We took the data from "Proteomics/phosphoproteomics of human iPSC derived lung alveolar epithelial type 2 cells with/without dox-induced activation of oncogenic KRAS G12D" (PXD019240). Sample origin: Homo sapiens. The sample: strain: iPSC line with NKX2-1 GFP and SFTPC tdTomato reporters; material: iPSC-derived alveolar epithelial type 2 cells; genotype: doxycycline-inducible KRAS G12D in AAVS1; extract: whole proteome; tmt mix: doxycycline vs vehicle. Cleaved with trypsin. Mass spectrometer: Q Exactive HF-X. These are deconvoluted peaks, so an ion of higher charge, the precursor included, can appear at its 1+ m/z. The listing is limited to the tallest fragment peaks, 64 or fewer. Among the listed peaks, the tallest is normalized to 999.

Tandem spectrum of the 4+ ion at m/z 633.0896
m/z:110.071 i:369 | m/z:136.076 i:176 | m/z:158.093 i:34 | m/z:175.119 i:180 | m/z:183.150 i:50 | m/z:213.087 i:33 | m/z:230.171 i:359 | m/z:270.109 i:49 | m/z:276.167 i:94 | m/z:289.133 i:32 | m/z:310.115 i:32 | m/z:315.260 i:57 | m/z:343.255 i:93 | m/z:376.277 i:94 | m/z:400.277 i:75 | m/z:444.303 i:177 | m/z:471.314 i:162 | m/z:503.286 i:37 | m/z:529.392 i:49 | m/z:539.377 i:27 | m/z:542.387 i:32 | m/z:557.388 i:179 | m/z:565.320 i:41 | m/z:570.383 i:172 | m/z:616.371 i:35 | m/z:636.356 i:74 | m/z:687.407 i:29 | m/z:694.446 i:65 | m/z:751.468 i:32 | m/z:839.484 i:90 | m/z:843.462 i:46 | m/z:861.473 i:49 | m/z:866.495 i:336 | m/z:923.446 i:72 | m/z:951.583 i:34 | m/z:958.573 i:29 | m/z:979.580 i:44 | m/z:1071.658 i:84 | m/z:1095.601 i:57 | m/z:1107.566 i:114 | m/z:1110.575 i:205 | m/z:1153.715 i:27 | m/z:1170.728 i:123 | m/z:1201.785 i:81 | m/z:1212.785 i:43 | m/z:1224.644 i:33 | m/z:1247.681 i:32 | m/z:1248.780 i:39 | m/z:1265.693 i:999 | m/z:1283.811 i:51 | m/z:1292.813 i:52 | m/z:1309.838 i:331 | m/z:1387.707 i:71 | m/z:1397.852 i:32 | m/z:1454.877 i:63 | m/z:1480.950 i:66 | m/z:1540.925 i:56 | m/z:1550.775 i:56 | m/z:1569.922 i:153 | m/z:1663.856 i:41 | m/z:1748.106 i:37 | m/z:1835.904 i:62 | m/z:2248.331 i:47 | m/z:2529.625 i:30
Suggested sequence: (tmt)-LTIHGDLYYEGK(tmt)EFETR
Certainty: almost certain, 99%
Alternative assignments: none found
Elemental formula: C110[13C]8H179N25[15N]2O34; Theoretical neutral mass: 2528.3317 Da; Precursor mass error: -0.9 ppm; Matched intensity: 41%; Residues whose order the peaks leave open: G11-E15
Identified fragments:
mz,ion
110.071,immonium H
230.171,whole tag
866.495,b6
175.119,y1
557.388,b3
444.303,b2
136.076,immonium Y
276.167,y2
343.255,b1
1387.707,y9
694.446,b4
1835.904,y13
1095.601,y7
315.260,a1
1550.775,y10
529.392,a3
979.580,b7
1663.856,y11
158.093,y1-NH3
951.583,a7
1224.644,y8
310.115,int(HGD)
751.468,b5
539.377,b3-H2O